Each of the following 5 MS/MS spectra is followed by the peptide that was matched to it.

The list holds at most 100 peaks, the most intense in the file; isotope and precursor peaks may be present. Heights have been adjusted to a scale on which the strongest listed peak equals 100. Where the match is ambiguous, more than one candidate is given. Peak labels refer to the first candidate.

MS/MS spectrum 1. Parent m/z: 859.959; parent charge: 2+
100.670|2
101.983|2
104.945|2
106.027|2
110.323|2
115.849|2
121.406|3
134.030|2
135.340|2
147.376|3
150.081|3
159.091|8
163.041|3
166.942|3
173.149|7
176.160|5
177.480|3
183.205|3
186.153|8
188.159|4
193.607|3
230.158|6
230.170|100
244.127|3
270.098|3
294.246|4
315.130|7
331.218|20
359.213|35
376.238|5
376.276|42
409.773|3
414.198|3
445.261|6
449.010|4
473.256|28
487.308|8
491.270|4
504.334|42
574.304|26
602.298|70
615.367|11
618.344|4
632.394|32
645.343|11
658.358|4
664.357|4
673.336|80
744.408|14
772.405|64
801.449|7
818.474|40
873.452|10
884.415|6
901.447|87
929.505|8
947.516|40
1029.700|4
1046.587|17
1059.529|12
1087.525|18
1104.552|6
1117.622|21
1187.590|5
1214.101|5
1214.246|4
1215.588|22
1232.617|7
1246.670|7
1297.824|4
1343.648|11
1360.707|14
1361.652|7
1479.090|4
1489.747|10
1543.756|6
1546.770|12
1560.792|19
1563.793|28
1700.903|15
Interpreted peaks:
y1 +K[TMT6plex]	376.276
y2 +Q	504.334
y3 +Q	632.394
y4 +W	818.474
y5 +E	947.516
y6 +V	1046.587
y7 +A	1117.622
y8 +E	1246.670
y9 +N	1360.707
b1 +[TMT6plex]-E	359.213
b2 +N	473.256
b3 +E	602.298
b4 +A	673.336
b5 +V	772.405
b6 +E	901.447
b7 +W	1087.525
b8 +Q	1215.588
b9 +Q	1343.648
y2-NH3	487.308
y3-NH3	615.367
y4-NH3	801.449
y5-H2O	929.505
b6-NH3	884.415
a1	331.218
a2	445.261
a3	574.304
a4	645.343
a5	744.408
a6	873.452
a7	1059.529
a8	1187.590
int. NEA	315.130
int. NEAV	414.198
W immonium	159.091
cleaved tag	230.170
ID: [TMT6plex]-ENEAVEWQQK[TMT6plex]
Assignment confidence: 99%

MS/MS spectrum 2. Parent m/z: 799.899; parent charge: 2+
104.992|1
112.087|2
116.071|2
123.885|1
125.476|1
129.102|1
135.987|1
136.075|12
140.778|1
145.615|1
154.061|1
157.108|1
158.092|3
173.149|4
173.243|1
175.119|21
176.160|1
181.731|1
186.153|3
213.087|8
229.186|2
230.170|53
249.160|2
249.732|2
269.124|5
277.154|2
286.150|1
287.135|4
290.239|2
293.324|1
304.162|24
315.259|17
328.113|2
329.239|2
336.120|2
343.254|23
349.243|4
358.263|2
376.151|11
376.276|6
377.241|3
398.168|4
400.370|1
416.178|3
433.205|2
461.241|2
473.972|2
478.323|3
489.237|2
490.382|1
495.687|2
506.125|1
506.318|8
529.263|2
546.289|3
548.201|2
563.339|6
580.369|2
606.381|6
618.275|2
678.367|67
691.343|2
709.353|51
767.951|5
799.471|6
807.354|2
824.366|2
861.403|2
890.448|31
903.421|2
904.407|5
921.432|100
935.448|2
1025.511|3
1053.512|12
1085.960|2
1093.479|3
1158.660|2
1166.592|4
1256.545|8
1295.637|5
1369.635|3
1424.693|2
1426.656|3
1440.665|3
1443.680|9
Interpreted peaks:
y1 +R	175.119
y2 +E	304.162
y3 +E	433.205
y4 +L	546.289
y5 +Y	709.353
y7 +PD	921.432
y9 +GD	1093.479
y10 +Y	1256.545
b1 +[TMT6plex]-L	343.254
b2 +Y	506.318
b3 +G	563.339
b4 +D	678.367
b6 +PD	890.448
b7 +Y	1053.512
b8 +L	1166.592
b9 +E	1295.637
y1-H2O	157.108
y1-NH3	158.092
y2-H2O	286.150
y2-NH3	287.135
y3-NH3	416.178
y4-NH3	529.263
y5-H2O	691.343
y6-NH3	807.354
y7-H2O	903.421
y7-NH3	904.407
a1	315.259
a2	478.323
a7	1025.511
int. DP	213.087
int. YL-CO	249.160
int. YL	277.154
int. DPD	328.113
int. YGD	336.120
int. PDY	376.151
int. PDYL	489.237
int. PDYLE	618.275
R-NH3 immonium	112.087
Y immonium	136.075
cleaved tag	230.170
ID: [TMT6plex]-LYGDPDYLEER
Assignment confidence: 99%

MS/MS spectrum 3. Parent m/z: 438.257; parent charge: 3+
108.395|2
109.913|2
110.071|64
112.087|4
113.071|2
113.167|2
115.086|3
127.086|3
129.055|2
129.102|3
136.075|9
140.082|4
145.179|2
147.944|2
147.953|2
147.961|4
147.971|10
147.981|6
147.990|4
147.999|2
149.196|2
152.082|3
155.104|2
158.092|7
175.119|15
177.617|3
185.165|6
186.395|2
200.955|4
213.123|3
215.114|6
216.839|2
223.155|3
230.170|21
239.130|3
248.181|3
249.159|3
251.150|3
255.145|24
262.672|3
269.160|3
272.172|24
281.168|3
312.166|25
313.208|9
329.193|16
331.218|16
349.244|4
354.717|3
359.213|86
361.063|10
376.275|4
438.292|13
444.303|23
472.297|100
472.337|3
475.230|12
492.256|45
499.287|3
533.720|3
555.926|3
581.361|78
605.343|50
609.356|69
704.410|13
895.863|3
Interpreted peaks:
y1 +R	175.119
y2 +P	272.172
y3 +G	329.193
y4 +Y	492.256
y5 +L	605.343
y6 +V	704.410
b1 +[TMT6plex]-E	359.213
b2 +L	472.297
b3 +H	609.356
b4 2+ +V	354.717
y1-NH3	158.092
y2-NH3	255.145
y3-NH3	312.166
y4-NH3	475.230
a1	331.218
a2	444.303
a3	581.361
int. LH-CO	223.155
int. LH	251.150
H immonium	110.071
R-NH3 immonium	112.087
Y immonium	136.075
cleaved tag	230.170
ID: [TMT6plex]-ELHVLYGPR
Assignment confidence: 99%

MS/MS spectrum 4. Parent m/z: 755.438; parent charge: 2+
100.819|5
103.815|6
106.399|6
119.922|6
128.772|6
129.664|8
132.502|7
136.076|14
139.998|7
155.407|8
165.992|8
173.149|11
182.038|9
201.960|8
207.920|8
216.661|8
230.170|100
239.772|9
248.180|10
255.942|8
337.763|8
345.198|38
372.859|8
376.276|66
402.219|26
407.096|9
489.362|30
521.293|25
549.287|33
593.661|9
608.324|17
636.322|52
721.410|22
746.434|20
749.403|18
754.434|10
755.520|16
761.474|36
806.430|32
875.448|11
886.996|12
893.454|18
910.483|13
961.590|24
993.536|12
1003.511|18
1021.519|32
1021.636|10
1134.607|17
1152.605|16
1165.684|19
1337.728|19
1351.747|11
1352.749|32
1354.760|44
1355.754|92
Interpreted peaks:
y1 +K[TMT6plex]	376.276
y2 +L	489.362
y5 +GSQ	761.474
y7 +SL	961.590
y9 +GF	1165.684
b1 +[TMT6plex]-D	345.198
b2 +G	402.219
b3 +F	549.287
b4 +S	636.322
b5 +L	749.403
b6 +G	806.430
b7 +S	893.454
b8 +Q	1021.519
b9 +L	1134.607
b7-H2O	875.448
b8-H2O	1003.511
a3	521.293
a4	608.324
a5	721.410
prec-H2O 2+	746.434
cleaved tag	230.170
ID: [TMT6plex]-DGFSLGSQLK[TMT6plex]
Assignment confidence: 99%

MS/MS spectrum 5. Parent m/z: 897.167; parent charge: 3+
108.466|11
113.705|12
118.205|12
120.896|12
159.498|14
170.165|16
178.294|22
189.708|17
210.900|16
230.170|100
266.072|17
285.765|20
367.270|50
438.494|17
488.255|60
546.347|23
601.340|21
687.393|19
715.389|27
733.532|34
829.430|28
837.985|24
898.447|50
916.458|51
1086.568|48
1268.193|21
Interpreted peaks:
y2 +K[TMT6plex]K[TMT6plex]	733.532
y2 2+	367.270
y11 2+	837.985
b2 +[TMT6plex]-EE	488.255
b3 +L	601.340
b4 +N	715.389
b5 +N	829.430
b6 +S	916.458
b8 +VA	1086.568
cleaved tag	230.170
ID: [TMT6plex]-EELNNSVAIADVDLEDK[TMT6plex]K[TMT6plex]
Assignment confidence: 90%

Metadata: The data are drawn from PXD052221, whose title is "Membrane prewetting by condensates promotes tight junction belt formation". Taxon: Canis lupus familiaris. APEX2 biotin-phenol labelling, SP3 digestion with trypsin, TMT10plex labelling, high-pH fractionation into 6 fractions, nanoLC on Orbitrap Fusion Lumos, data-dependent acquisition. The enzyme used for digestion was trypsin. The experiment used Orbitrap Fusion Lumos as its mass spectrometer.